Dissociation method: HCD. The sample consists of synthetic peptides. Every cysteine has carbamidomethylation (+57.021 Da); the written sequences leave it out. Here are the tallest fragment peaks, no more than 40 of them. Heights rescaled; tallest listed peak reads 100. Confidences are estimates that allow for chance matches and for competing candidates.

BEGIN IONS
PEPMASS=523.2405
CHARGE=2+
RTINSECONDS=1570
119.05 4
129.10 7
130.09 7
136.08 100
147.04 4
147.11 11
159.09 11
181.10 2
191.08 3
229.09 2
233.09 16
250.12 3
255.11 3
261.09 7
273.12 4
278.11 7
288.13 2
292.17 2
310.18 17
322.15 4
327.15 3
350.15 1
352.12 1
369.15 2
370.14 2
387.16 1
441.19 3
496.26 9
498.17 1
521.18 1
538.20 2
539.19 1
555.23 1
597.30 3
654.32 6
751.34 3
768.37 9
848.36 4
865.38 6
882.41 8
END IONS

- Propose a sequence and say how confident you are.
  YNNGTWYK
Estimated confidence: 99%

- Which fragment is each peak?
  129.10 -> y1-H2O, 130.09 -> y1-NH3, 136.08 -> immonium Y, 147.11 -> y1, 159.09 -> immonium W, 229.09 -> int(NN), 250.12 -> a2, 255.11 -> int(NGT-H2O), 261.09 -> b2-NH3, 273.12 -> int(NGT), 278.11 -> b2, 288.13 -> int(TW), 292.17 -> y2-H2O, 310.18 -> y2, 322.15 -> int(WY-CO), 350.15 -> int(WY), 387.16 -> int(NNGT), 496.26 -> y3, 597.30 -> y4, 654.32 -> y5, 751.34 -> y6-NH3, 768.37 -> y6, 865.38 -> y7-NH3, 882.41 -> y7

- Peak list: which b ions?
  b2.

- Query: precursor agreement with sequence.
  Theoretical m/z 523.2405; mass error 0.0 ppm.